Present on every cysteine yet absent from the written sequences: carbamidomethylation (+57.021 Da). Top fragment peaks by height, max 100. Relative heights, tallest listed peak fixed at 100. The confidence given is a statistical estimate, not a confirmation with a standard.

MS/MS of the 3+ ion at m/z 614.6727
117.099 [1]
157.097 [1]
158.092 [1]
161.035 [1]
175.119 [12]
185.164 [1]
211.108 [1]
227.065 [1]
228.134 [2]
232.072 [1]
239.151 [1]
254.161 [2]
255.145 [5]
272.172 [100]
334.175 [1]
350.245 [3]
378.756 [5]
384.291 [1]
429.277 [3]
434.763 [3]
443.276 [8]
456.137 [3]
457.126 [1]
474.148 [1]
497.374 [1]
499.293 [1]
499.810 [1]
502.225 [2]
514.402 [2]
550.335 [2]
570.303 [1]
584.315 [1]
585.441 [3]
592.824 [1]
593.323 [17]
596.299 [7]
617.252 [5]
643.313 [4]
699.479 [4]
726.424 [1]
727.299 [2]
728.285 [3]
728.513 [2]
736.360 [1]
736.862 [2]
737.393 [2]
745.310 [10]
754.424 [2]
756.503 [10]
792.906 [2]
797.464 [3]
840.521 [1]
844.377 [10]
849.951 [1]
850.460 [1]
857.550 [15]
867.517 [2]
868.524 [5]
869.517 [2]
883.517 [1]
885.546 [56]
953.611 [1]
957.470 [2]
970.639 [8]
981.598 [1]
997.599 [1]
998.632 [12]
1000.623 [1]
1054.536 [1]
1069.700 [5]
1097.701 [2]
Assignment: [Dimethyl:2H(4)]-VRILANGEIVQDDDPR
Estimated probability: 0.90
Competing matches: none
Mods: a deuterated dimethyl label on the N-terminus | Elemental formula: C78H128[2H]4N24O27 | Matched intensity: 79% | Backbone bonds with an ion: 11 of 15 | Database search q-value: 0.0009 | Protein: Protein FAM241B (Fam241b, Q9D882) | Location: 2-17 | Residues whose order the peaks leave open: V1-L4
Annotation:
- 175.119: y1
- 272.172: y2
- 502.225: y4
- 617.252: y5
- 745.310: y6
- 844.377: y7
- 957.470: y8
- 514.402: b4
- 585.441: b5
- 699.479: b6
- 350.245: b6²⁺
- 756.503: b7
- 378.756: b7²⁺
- 885.546: b8
- 443.276: b8²⁺
- 998.632: b9
- 1097.701: b10
- 158.092: y1-NH3
- 254.161: y2-H2O
- 255.145: y2-NH3
- 727.299: y6-H2O
- 728.285: y6-NH3
- 384.291: b3-NH3
- 497.374: b4-NH3
- 868.524: b8-NH3
- 434.763: b8-NH3²⁺
- 981.598: b9-NH3
- 728.513: a7
- 857.550: a8
- 970.639: a9
- 1069.700: a10
- 228.134: int VQ
- 474.148: int QDDD

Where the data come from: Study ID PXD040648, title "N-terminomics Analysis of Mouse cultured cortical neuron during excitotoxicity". Organism: Mus musculus. Sample details: strain: C57BL/6; material: primary cortical neurons (embryonic, 7 days in vitro); medium: neurobasal medium with B27; extract: N-terminal peptide enrichment (TAILS); fraction: fraction 1. Enzymatic digestion was performed using trypsin. Precursors were fragmented using HCD; instrument: LTQ Orbitrap.